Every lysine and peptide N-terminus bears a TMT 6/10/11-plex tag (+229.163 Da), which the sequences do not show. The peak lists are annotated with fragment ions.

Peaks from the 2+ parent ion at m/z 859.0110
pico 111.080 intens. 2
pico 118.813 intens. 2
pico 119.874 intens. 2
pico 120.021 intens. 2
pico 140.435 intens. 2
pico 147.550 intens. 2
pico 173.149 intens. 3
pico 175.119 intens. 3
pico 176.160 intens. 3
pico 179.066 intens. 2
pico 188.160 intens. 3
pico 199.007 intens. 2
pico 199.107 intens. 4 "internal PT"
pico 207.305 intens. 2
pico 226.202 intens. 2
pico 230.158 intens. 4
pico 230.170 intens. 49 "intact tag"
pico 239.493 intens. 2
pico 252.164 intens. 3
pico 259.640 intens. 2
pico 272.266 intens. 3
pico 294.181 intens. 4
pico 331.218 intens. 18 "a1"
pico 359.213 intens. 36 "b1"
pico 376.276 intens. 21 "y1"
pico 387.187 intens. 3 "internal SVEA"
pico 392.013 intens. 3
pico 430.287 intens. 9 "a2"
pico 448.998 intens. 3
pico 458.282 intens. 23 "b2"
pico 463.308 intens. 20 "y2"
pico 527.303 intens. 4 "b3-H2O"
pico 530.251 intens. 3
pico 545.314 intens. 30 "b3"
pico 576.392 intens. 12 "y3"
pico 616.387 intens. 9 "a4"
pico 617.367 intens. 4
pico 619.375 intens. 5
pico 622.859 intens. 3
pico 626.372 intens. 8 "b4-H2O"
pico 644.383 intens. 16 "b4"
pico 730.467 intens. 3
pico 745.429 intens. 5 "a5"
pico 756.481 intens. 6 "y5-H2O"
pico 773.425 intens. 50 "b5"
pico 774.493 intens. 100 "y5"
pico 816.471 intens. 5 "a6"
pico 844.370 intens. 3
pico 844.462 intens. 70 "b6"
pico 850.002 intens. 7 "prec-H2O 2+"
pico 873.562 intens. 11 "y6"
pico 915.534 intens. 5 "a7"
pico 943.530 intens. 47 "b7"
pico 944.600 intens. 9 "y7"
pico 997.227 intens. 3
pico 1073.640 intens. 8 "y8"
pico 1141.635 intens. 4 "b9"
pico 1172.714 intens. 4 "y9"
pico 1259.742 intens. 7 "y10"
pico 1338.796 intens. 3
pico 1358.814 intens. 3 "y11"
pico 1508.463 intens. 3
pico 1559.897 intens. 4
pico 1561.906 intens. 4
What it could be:
1. EVSVEAVPTLSK | 99%
PTMs: only the fixed ones; Calculated mass: 1716.0075 Da; Error: -0.0 ppm; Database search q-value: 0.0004; Precursor neutral mass: 1716.007 Da; Order taken from the database: P8-T9

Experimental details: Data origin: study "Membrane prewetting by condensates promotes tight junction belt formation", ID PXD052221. Organism of origin: Canis lupus familiaris. Experimental condition: strain: MDCK-II. Digested with trypsin. Instrument | Orbitrap Fusion Lumos.